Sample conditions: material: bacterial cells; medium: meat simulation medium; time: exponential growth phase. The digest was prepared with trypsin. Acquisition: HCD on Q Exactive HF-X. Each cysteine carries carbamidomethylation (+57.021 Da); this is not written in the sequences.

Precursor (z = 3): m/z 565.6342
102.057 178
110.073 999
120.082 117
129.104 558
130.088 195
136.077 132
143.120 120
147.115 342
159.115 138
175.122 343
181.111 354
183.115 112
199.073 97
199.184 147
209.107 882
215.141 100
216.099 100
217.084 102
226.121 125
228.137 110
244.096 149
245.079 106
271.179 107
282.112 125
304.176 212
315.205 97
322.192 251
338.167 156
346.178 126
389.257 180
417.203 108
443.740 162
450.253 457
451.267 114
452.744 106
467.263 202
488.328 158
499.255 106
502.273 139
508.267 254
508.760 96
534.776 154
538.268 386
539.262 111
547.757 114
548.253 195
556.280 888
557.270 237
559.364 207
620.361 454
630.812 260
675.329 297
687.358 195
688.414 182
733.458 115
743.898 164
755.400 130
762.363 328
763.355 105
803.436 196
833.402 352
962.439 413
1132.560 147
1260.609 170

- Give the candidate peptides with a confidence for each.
  HALIGAGIEASHAYER
ID confidence: very high
Lower-ranked matches: none in contention

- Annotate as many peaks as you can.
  {"Imm-E": 102.057, "Imm-H": 110.073, "Imm-Y": 136.077, "y1": 175.122, "a2": 181.111, "b2": 209.107, "b3-H2O": 304.176, "b3": 322.192, "y5(2+)": 338.167, "y7(2+)": 417.203, "b10(2+)": 467.263, "y4": 538.268, "b7": 620.361, "y12(2+)": 630.812, "y5": 675.329, "b14-H2O(2+)": 687.358, "y14(2+)": 743.898, "y6": 762.363, "y7": 833.402, "y8": 962.439, "y10": 1132.560, "y12": 1260.609}

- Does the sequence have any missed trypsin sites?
  No missed cleavages.

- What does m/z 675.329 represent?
  m/z 675.329 = y5; the last 5 residues (HAYER), charge 1+.